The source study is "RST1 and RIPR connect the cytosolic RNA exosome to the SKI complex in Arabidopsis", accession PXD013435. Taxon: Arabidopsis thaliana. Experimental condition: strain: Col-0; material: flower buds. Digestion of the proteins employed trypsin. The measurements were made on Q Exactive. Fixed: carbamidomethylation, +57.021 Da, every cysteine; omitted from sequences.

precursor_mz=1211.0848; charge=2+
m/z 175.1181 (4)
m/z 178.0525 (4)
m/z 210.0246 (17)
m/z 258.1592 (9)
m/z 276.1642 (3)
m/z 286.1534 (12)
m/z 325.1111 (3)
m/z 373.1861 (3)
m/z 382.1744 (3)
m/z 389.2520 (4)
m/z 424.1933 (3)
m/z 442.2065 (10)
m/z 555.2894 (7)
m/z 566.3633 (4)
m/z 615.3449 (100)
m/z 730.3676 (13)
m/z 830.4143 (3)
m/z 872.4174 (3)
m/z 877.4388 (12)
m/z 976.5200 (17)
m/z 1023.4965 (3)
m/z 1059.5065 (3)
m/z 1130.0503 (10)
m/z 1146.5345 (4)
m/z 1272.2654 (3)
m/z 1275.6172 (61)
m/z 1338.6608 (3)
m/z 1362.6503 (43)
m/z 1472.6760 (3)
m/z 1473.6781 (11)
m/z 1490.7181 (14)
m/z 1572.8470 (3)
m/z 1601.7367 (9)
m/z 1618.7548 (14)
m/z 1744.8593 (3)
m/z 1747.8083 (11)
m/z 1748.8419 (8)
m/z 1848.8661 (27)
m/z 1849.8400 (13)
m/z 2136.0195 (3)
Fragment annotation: 175.1181 y1 +R; 276.1642 y2 +T; 389.2520 y3 +L; 615.3449 y5 +PE; 730.3676 y6 +D; 877.4388 y7 +F; 976.5200 y8 +V; 1275.6172 y11 +PSD; 1362.6503 y12 +S; 1490.7181 y13 +Q; 1618.7548 y14 +Q; 1747.8083 y15 +E; 1848.8661 y16 +T; 2136.0195 y19 +SSI; 286.1534 b2 +WV; 373.1861 b3 +S; 1059.5065 b9; 1146.5345 b10 +S; 1472.6760 y13-H2O; 1473.6781 y13-NH3; 1601.7367 y14-NH3; 442.2065 b4-H2O; 555.2894 b5-H2O; 258.1592 a2
Best match: WVSSITEQQSPSDVFDPELTR
Confidence: 99%
Modified residues: none; Calculated monoisotopic mass: 2420.1496 Da; Explained intensity: 82%; Backbone bonds with an ion: 15 of 20; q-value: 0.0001